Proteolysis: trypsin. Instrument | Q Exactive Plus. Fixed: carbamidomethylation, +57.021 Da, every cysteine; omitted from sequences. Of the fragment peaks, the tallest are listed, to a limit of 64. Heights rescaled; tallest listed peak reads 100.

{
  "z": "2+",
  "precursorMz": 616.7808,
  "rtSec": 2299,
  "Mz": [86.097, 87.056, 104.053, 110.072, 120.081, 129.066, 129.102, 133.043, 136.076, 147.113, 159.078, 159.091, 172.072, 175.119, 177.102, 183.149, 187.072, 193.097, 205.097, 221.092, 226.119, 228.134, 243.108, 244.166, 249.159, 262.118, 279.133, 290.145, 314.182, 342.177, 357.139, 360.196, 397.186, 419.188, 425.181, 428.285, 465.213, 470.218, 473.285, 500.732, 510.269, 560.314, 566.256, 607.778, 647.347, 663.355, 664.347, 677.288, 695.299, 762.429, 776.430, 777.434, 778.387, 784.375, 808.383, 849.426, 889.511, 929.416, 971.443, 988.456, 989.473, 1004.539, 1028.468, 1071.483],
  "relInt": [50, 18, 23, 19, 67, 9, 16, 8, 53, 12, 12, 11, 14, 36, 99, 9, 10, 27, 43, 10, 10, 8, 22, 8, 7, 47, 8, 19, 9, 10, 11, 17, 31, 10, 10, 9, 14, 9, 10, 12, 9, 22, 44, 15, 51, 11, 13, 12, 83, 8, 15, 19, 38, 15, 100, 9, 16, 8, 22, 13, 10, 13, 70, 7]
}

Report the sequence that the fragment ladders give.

With m/z 616.7808 and charge 2+, the precursor has a neutral mass of 1231.547 Da.

The y ions, taken from the C-terminus, build up from water plus a proton (19.018):
y1 175.119: +156.101 = R
y2 290.145: +115.026 = D
y3 419.188: +129.043 = E
y4 566.256: +147.068 = F
y5 695.299: +129.043 = E
y6 808.383: +113.084 = L/I
y7 971.443: +163.060 = Y
y8 1028.468: +57.025 = G
Delta mass, final y ion to intact peptide (MH+): 204.09 = possibly F + G (order not shown)

Reading the b ions from the N-terminus, with a proton (1.007) as the start:
b2 205.097: +204.090 = possibly F + G (order not shown)
b3 262.118: +57.021 = G
b4 425.181: +163.063 = Y

Result: (204.090 Da)GYLEFEDR, incomplete where a mass is shown. L stands for leucine or isoleucine, which have the same mass.

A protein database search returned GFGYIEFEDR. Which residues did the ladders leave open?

204.090 = GF (calculated 204.090)
Peptide mass: 1231.551 Da (calculated).

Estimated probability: 0.99
Matched peaks: 175.119: y1, 290.145: y2, 419.188: y3, 566.256: y4, 695.299: y5, 808.383: y6, 971.443: y7, 1028.468: y8, 205.097: b2, 262.118: b3, 425.181: b4, 677.288: y5-H2O, 177.102: a2, 397.186: a4, 607.778: precursor-H2O²⁺, 193.097: internal GY-CO, 221.092: internal GY, 86.097: L/I immonium, 120.081: F immonium, 136.076: Y immonium